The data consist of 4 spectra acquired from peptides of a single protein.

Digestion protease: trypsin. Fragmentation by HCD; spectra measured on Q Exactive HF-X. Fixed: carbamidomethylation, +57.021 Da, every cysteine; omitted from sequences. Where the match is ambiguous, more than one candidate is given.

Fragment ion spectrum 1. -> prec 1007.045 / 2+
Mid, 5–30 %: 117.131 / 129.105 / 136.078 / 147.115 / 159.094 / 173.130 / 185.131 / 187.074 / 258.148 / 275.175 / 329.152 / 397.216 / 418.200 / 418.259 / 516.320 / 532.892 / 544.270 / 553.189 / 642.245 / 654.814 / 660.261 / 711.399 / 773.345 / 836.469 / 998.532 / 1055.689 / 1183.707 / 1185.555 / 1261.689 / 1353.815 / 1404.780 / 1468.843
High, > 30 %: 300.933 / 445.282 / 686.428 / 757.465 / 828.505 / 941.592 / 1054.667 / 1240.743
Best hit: AAGETDDLGELLAAGLAGIQK
Confidence: confident, 99%
Ion assignments:
y1-H2O 129.11
y1 147.12
internal-LA 185.13
internal-GE 187.07
y2-NH3 258.15
y2 275.18
b4 329.15
y4 445.28
y5 516.32
b7-H2O 642.25
b7 660.26
y7 686.43
y8 757.47
b8 773.35
y9 828.51
y10 941.59
prec-NH3++ 998.53
y11 1054.67
y12 1183.71
y13 1240.74
y14 1353.82
y15 1468.84

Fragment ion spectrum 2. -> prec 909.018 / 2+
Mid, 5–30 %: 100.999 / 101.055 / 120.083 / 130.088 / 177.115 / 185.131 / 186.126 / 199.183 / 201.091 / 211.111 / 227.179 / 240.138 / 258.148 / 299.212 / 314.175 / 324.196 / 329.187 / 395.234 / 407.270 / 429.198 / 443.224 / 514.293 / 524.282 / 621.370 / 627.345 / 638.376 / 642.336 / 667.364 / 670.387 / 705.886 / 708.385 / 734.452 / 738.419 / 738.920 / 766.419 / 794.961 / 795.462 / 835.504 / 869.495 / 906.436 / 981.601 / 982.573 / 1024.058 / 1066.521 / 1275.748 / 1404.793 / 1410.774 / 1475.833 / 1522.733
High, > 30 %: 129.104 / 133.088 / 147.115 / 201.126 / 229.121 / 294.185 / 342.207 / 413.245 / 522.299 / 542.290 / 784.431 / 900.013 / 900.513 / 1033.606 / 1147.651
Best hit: EVIAEKNPTTLVDIFK
Confidence: confident, 99%
Ion assignments:
F immonium 120.08
y1-H2O 129.10
y1-NH3 130.09
y1 147.12
internal-IA 185.13
internal-AE 201.09
a2 201.13
b2-H2O 211.11
b2 229.12
internal-EK-H2O 240.14
internal-EK 258.15
y2 294.19
internal-IAE 314.18
b3-H2O 324.20
internal-AEK 329.19
b3 342.21
b4-H2O 395.23
y3 407.27
b4 413.25
a5 514.29
y4 522.30
b5-H2O 524.28
b5 542.29
y5 621.37
internal-PTTLVD 627.35
y11++ 638.38
b6 670.39
b13++ 705.89
y6 734.45
y13++ 738.42
y13++ M+1 738.92
b7-H2O 766.42
b7 784.43
y14++ 794.96
y14++ M+1 795.46
y7 835.50
prec-H2O++ 900.01
prec-NH3++ 900.51
y9 1033.61
y10 1147.65
y11 1275.75
y12 1404.79
b13 1410.77
y13 1475.83

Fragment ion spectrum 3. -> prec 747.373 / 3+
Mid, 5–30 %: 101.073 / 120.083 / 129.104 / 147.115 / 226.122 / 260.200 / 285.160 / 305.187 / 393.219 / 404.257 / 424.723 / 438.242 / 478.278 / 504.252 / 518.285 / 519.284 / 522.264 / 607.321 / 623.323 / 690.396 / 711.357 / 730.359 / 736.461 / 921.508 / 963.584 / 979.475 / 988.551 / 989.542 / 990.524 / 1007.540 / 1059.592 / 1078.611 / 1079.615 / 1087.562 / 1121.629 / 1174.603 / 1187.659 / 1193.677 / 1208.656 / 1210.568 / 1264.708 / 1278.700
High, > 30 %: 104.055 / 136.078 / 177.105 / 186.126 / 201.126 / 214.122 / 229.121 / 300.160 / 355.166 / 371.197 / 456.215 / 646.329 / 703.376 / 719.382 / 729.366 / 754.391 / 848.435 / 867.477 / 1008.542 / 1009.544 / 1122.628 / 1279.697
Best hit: SIGHIDPGAMSSGYLFEAM(ox)LK
Confidence: confident, 99%
Ion assignments:
M immonium 104.06
F immonium 120.08
y1-H2O 129.10
Y immonium 136.08
y1 147.12
b2 201.13
internal-PGA 226.12
y2 260.20
b9++ 424.72
y4 478.28
y5 607.32
b6 623.32
y6-CH4SO 690.40
y6 754.39
b9 848.44
y7 867.48
b10 979.48
y9 1087.56
y10 1174.60
b13 1210.57

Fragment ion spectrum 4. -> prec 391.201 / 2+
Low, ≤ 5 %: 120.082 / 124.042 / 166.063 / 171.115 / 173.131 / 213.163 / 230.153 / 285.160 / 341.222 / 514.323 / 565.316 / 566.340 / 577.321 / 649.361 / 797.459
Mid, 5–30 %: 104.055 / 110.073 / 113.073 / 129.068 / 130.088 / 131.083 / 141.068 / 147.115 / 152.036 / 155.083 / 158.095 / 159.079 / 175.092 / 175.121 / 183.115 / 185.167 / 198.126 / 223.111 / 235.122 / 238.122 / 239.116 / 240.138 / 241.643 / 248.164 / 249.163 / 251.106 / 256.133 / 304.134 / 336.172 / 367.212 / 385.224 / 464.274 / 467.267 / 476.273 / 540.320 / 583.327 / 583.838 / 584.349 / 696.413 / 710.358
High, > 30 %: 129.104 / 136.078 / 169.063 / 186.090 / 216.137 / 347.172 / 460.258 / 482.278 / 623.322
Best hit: ASYLGDR
Confidence: confident, 99%
Ion assignments:
a2 131.08
Y immonium 136.08
b2-H2O 141.07
y1-NH3 158.10
b2 159.08
y1 175.12
b3-H2O 304.13
y3 347.17
y4 460.26
y5 623.32
y6 710.36
Probably mixed in: GQVLSKPGTITPHTK (4+), giving y1 147.12, b2 186.09, y2 248.16, b3 285.16, y3 385.22, y4 482.28, y5 583.33, y6 696.41, y7 797.46

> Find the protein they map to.
phosphoenolpyruvate--glycerone phosphotransferase (dhaL, A0A2R8A430, Carnobacterium divergens).

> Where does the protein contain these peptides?
EVIAEKNPTTLVDIFK (49-64), AAGETDDLGELLAAGLAGIQK (92-112), ASYLGDR (161-167), SIGHIDPGAMSSGYLFEAMLK (168-188).

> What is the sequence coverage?
The protein has 193 residues and they cover 65 of them (34%).